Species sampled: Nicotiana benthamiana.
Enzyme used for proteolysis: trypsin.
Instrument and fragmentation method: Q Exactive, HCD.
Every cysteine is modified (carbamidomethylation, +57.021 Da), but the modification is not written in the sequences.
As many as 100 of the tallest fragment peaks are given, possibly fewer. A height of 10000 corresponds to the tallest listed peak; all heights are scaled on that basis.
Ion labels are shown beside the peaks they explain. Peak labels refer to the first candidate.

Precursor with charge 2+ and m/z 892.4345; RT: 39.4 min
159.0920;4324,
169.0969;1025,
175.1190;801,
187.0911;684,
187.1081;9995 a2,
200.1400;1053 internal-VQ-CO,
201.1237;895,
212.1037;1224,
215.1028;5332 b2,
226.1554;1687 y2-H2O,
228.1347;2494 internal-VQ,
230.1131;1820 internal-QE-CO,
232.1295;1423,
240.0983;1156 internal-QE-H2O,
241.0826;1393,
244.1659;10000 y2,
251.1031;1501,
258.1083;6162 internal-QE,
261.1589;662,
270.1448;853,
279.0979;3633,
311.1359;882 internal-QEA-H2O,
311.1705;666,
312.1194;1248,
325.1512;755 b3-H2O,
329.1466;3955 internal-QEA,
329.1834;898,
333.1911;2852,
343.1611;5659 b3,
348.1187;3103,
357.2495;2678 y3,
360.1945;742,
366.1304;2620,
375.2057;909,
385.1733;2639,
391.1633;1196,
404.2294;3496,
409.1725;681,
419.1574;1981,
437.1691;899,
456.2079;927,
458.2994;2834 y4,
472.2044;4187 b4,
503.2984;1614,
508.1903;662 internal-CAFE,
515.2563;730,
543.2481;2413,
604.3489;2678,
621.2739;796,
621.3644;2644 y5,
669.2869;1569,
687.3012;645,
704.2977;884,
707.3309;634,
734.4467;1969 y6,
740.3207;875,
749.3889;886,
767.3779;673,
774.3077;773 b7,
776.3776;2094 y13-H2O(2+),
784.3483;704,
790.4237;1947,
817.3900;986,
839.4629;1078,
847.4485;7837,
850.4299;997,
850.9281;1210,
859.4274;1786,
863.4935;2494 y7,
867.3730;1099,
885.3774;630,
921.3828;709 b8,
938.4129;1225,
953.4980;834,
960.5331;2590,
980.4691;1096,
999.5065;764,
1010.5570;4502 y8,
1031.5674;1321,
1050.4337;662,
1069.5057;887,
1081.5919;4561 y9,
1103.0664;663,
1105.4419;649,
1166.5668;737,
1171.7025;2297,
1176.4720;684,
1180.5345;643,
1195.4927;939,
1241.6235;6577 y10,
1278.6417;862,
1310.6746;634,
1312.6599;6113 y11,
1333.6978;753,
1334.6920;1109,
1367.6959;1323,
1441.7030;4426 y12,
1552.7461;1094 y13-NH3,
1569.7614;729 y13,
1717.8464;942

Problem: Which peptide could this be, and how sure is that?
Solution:
1. DVQEACAFELYTLPK - 99%

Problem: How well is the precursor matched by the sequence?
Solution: The theoretical m/z is 892.4322, which gives an error of +2.6 ppm.

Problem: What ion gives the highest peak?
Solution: m/z 244.1659 is assigned as y2, that is, the last 2 residues (PK), charge 1+.